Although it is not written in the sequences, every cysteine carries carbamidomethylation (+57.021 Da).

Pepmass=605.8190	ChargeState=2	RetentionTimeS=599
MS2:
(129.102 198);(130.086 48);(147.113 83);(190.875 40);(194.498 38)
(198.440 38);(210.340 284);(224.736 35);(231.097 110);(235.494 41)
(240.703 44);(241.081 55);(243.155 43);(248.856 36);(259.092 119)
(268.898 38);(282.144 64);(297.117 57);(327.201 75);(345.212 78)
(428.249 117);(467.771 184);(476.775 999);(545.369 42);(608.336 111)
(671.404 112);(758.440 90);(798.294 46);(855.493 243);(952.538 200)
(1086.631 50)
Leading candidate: EEPPSPTKPTK [0.99]
Elemental formula: C53H87N13O19
Calculated mass: 1209.6241 Da
Precursor mass error: -0.6 ppm
Matched intensity: 78%
Bonds covered: 6 of 10
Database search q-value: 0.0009
Protein: Alpha-adducin-like (LOC116291292, A0A6P8HNR1)
Measured neutral mass: 1209.623 Da
Order not shown by the fragments: P6-K8, P9-T10
Ions assigned:
y1	147.113
y3	345.212
y6	671.404
y7	758.440
y8	855.493
y8++	428.249
y9	952.538
y9++	476.775
b2	259.092
y1-H2O	129.102
y1-NH3	130.086
y3-H2O	327.201
y9-H2O++	467.771
b2-H2O	241.081
a2	231.097
int PPS	282.144
int PPSPTK	608.336

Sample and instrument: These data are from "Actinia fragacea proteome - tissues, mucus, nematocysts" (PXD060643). The analysed material came from Actinia fragacea. The sample: material: nematocysts; extract: SDT buffer protein extract, trypsin digest. The peptides come from proteins digested with trypsin. The peptides were measured on Q Exactive HF.